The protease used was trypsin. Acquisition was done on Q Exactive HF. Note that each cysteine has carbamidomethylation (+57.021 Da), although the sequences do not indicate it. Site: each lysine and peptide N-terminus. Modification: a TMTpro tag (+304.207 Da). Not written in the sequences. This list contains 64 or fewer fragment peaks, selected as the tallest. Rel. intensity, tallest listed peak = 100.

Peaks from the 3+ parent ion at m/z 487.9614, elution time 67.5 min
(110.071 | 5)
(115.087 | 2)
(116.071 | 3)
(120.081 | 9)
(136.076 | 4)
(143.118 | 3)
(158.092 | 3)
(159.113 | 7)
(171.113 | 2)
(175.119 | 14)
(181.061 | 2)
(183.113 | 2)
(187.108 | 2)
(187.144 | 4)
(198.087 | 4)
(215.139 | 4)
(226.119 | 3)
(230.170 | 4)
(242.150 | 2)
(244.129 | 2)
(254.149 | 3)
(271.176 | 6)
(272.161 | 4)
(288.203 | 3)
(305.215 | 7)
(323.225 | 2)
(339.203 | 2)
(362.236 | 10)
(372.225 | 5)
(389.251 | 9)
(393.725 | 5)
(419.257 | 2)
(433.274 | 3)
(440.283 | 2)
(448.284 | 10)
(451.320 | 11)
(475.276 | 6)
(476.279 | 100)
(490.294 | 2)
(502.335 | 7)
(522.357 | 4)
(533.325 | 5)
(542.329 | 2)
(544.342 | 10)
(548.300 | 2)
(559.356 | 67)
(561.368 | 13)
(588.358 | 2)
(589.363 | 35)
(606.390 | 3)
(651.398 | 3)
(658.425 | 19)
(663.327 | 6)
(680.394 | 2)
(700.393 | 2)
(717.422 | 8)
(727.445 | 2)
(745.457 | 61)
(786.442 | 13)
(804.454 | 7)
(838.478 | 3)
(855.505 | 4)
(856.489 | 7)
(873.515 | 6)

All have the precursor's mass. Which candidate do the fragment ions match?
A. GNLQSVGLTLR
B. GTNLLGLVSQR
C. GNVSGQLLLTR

A fits best. A count of matched b and y ions gives 13 for A, 2 for B and 5 for C.

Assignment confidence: confident
Assignments: 476.28 = b2, 559.36 = y5, 745.46 = y7, 589.36 = b3, 658.43 = y6, 175.12 = y1, 561.37 = a3, 786.44 = b5-H2O, 362.24 = b1, 448.28 = a2, 389.25 = y3, 717.42 = b4, 856.49 = y8-NH3, 159.11 = internal-SV-CO, 305.22 = cleaved tag, 502.34 = y4, 804.45 = b5, 873.52 = y8, 271.18 = y2-NH3, 372.23 = y3-NH3, 272.16 = internal-GLT, 855.51 = y8-H2O, 215.14 = internal-LT, 187.14 = internal-LT-CO, 226.12 = internal-SVG-H2O, 288.20 = y2, 254.15 = internal-GLT-H2O, 158.09 = y1-NH3, 143.12 = internal-GL-CO, 542.33 = y5-NH3, 727.45 = y7-H2O, 171.11 = internal-GL, 244.13 = internal-SVG, 187.11 = internal-SV, 700.39 = b4-NH3, 242.15 = internal-LQ